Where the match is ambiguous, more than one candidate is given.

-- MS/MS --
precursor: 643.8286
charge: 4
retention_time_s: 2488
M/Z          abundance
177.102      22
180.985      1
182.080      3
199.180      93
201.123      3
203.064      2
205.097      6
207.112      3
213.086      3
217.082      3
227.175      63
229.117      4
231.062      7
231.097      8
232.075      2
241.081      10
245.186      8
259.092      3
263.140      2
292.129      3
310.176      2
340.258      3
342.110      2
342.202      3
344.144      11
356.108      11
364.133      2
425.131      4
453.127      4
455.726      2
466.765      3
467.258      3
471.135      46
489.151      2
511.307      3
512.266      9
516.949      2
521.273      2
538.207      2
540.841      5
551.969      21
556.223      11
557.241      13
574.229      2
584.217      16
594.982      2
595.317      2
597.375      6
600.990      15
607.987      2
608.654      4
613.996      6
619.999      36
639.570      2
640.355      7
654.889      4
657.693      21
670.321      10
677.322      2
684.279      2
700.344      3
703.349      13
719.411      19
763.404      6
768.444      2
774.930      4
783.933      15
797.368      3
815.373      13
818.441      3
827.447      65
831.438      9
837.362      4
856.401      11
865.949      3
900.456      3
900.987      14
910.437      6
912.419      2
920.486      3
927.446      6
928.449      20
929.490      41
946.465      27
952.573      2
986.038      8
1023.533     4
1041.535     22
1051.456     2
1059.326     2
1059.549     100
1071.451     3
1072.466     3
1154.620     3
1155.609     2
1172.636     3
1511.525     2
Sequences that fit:
  EEDDLLGFSEEDLKAIKEHRAK [high]
Precursor error: +1.4 ppm
Share of listed intensity explained: 41%
Backbone bonds with an ion: 15 of 21
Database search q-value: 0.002
Precursor neutral mass: 2571.285 Da
Order taken from the database: A15-I16, H19-K22
Ions assigned:
201.123	y2-NH3
231.097	a2
241.081	b2-H2O
259.092	b2
292.129	internal-GFS
342.202	internal-DLL
344.144	internal-DDL
356.108	b3-H2O
471.135	b4-H2O
489.151	b4
511.307	y4
540.841	y9(2+)
551.969	y14(3+)
584.217	b5-H2O
597.375	y10(2+)
600.990	y15(3+)
619.999	y16(3+)
639.570	parent-NH3(4+)
640.355	y5
654.889	y11(2+)
657.693	y17(3+)
719.411	y12(2+)
768.444	y6
774.930	y13-H2O(2+)
783.933	y13(2+)
818.441	y14-H2O(2+)
827.447	y14(2+)
900.987	y15(2+)
920.486	y16-H2O(2+)
929.490	y16(2+)
952.573	y8
986.038	y17(2+)

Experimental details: Sample details: organism: Tityus metuendus; material: crude soluble venom; extract: multi-enzymatic limited digestion (trypsin, Glu-C, chymotrypsin); method: nanoLC-MS/MS, Q Exactive Plus, positive mode, DDA Top12. Peptide fragmentation: HCD.